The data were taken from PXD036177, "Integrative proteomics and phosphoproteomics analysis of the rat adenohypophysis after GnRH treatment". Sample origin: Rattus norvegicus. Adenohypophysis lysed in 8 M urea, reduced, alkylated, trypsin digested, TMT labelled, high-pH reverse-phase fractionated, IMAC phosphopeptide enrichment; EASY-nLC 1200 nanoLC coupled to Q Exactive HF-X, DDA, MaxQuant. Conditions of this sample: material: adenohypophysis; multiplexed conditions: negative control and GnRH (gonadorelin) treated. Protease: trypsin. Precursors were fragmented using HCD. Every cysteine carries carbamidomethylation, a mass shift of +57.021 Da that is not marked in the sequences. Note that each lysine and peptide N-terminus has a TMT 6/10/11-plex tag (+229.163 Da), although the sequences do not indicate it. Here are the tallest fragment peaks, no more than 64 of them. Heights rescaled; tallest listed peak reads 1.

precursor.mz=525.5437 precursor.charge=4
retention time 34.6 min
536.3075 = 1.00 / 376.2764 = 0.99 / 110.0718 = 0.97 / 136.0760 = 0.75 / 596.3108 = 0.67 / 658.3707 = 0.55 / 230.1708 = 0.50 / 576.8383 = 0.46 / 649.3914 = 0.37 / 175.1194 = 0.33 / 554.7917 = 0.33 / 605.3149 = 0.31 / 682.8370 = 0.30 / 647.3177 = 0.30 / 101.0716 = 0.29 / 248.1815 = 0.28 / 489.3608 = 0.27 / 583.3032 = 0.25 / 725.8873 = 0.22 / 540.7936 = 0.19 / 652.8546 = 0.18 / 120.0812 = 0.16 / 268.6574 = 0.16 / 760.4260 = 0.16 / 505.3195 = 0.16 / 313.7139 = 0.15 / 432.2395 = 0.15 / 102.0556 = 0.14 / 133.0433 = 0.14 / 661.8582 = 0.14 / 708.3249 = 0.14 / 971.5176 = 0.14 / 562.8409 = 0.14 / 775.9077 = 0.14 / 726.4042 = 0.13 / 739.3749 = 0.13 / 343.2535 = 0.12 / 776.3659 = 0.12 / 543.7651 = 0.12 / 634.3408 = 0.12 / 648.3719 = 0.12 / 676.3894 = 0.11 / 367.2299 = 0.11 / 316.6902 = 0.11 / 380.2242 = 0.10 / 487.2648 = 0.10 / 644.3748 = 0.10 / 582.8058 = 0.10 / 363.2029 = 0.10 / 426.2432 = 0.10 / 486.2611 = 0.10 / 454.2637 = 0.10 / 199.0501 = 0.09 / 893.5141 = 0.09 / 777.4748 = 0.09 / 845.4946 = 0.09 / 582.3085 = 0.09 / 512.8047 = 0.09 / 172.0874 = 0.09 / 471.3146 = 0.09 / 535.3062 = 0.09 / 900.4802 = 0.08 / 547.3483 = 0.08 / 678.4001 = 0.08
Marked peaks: {"101.07": "imm(Q)", "102.06": "imm(E)", "110.07": "imm(H)", "120.08": "imm(F)", "133.04": "imm(C(cam))", "230.17": "tag ion", "268.66": "y2^2", "316.69": "y3-NH3^2", "376.28": "y1", "486.26": "b7^2", "536.31": "y2", "547.35": "b3", "554.79": "b8^2", "596.31": "b9-H2O^2", "605.31": "b9^2", "649.39": "y3", "652.85": "b10-H2O^2", "661.86": "b10^2", "676.39": "b4", "725.89": "b11^2", "760.43": "y4-NH3", "900.48": "b6", "971.52": "b7"}
Putative peptide: FGLESHAHTIQICK, 99%
Chemical formula: C88[13C]8H153N23[15N]2O25S
Precursor error: +2.7 ppm
Matched intensity: 51%
Cleavages seen: 10 of 13
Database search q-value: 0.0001
Precursor neutral mass: 2098.146 Da
Order taken from the database: F1-L3, S5-H6